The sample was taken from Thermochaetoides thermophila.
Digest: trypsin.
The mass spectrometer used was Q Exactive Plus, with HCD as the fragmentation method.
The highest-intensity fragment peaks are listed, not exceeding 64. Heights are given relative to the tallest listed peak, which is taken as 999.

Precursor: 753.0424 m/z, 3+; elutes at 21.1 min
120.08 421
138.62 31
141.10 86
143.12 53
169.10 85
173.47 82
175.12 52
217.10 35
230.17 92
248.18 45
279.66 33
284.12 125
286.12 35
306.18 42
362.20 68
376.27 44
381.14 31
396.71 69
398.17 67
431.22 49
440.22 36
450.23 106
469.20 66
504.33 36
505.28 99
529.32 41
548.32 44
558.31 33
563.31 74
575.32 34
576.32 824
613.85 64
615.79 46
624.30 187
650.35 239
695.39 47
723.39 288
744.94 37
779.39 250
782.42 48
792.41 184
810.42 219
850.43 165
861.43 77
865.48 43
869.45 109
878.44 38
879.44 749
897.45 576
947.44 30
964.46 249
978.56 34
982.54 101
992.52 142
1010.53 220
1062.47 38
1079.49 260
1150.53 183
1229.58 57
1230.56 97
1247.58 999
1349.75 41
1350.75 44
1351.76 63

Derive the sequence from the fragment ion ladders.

Neutral precursor mass: 2256.105 Da, from m/z 753.0424 at charge 3+.

y ions in order from the C-terminus, measured from water plus a proton (19.018):
y1 175.12: +156.10 = R
y? 450.23: +275.11 = a gap (could be F + Q, or M(+15.99) + Q, in either order)
y? 563.31: +113.08 = L/I
y? 650.35: +87.04 = S
y? 779.39: +129.04 = E
y? 850.43: +71.04 = A
y? 964.46: +114.03 = N
y? 1079.49: +115.03 = D
y? 1150.53: +71.04 = A
y? 1247.58: +97.05 = P
From the last y ion to the whole peptide (MH+): 1009.53 = an open gap

b series | from N-terminus | start H+ (1.007):
b? 505.28: +504.27 = a gap (could be F + Q, or M(+15.99) + Q, after taking off the terminal +229.16, in either order)
b? 576.32: +71.04 = A
b? 723.39: +147.07 = F
b? 810.42: +87.03 = S
b? 897.45: +87.03 = S
b? 1010.53: +113.08 = L/I

Reading, N- to C-terminus: [504.27]AFSSLPADNAESL[275.11]R (unresolved stretches are given as masses). Read L as L or I.

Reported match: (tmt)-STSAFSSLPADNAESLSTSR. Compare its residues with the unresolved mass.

The gap of 504.27 is (tmt)-STS, calculated 504.275.
The gap of 275.11 is STS, calculated 275.112.
The whole peptide comes to 2256.107 Da, against 2256.105 measured.

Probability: 99%
Assigned peaks:
1247.58  y12
576.32  b4
879.44  b7-H2O
897.45  b7
120.08  Imm-F
723.39  b5
1079.49  y10
779.39  y7
964.46  y9
650.35  y6
1010.53  b8
810.42  b6
624.30  y12++
792.41  b6-H2O
1150.53  y11
850.43  y8
992.52  b8-H2O
284.12  PAD internal
869.45  a7
450.23  y4
982.54  a8
505.28  b3
1230.56  y12-NH3
230.17  whole tag
141.10  PA-CO internal
169.10  PA internal
563.31  y5
398.17  PADN internal
469.20  PADNA internal
1229.58  y12-H2O
175.12  y1
782.42  a6
695.39  a5
615.79  y12-NH3++
548.32  a4
1062.47  y10-NH3
558.31  b4-H2O
947.44  y9-NH3